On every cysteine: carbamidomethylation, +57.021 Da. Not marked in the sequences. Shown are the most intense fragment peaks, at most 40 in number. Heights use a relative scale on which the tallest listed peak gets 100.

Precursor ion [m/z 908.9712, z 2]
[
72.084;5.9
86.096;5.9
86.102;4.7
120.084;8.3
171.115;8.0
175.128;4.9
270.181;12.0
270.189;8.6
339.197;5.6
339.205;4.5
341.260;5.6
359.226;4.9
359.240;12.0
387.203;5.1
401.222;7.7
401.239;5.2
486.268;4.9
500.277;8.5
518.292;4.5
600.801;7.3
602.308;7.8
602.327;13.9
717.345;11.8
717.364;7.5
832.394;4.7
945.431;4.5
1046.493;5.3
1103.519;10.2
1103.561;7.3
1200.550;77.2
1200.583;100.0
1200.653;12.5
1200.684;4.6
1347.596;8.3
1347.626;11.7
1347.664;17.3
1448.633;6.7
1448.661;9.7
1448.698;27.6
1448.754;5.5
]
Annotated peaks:
1200.583	y11
1448.698	y13
1347.664	y12
602.327	y5
270.181	b3
359.240	y3
717.345	y6
1103.519	y10
171.115	b2
600.801	y11²⁺
86.096	immonium L/I
1046.493	y9
832.394	y7
Call: IGVVTFPGTLDDQDALR, almost certain
Monoisotopic mass: 1815.9367 Da
Explained intensity: 48%
Cleavages seen: 11 of 16
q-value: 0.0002
Protein's organism: Streptomyces globisporus

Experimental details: Origin (species): Streptomyces globisporus. Streptomyces isolates from the rhizosphere of wild medicinal plants are screened for novel bioactive compounds, with shotgun proteomics used to support discovery and characterization. Isolates were grown in ISP-4 broth for three days and their intracellular proteins were profiled. Experimental condition: material: mycelium; setting: rhizosphere isolate of wild medicinal plants; medium: ISP-4 broth; time: 3 days growth; extract: intracellular proteins, tryptic digest. The peptides result from digestion with trypsin. The spectra were recorded on TripleTOF 5600.